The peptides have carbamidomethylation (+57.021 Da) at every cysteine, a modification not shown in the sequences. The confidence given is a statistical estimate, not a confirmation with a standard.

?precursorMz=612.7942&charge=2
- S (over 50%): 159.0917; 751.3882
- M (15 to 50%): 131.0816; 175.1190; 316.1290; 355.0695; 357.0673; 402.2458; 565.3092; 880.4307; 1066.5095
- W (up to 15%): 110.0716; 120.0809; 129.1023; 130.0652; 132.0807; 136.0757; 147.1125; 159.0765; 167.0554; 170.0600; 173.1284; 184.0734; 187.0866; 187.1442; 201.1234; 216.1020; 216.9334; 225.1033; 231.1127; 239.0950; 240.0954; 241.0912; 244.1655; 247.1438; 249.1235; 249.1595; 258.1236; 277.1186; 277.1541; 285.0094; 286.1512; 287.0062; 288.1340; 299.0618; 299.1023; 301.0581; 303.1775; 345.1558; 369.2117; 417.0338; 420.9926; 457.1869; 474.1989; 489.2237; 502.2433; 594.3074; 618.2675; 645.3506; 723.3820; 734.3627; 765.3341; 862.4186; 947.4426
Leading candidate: SAWEWYVQR (0.99)
Modifications: none
Monoisotopic mass: 1223.5724 Da
Precursor mass error: +1.2 ppm
Bond coverage: 7 of 8
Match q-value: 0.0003
Source protein: RNA-binding S4 domain (A0A0F7SNM0)
Protein positions: 432-440
Order not fixed by the main ion series: S1-A2
Fragment ions:
- a2+, 131.0816
- imm Y, 136.0757
- b2+, 159.0765
- imm W, 159.0917
- y1+, 175.1190
- int(AW), 258.1236
- y2-NH3+, 286.1512
- int(WE-CO), 288.1340
- y2+, 303.1775
- int(WE), 316.1290
- b3+, 345.1558
- y3+, 402.2458
- b4+, 474.1989
- y4+, 565.3092
- y5-NH3+, 734.3627
- y5+, 751.3882
- y6-H2O+, 862.4186
- y6+, 880.4307
- y7+, 1066.5095

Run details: Material from Phaffia rhodozyma was analysed. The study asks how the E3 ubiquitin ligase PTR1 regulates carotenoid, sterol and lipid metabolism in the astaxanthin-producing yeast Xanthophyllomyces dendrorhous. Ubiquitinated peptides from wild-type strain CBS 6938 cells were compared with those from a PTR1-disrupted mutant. Conditions of this sample: strain: CBS 6938; genotype: wild type; material: cells; time: 12 h culture; extract: K-ε-GG ubiquitin remnant peptide enrichment. Proteolytic enzyme: trypsin. Fragment spectra were generated by HCD and measured on Q Exactive HF-X.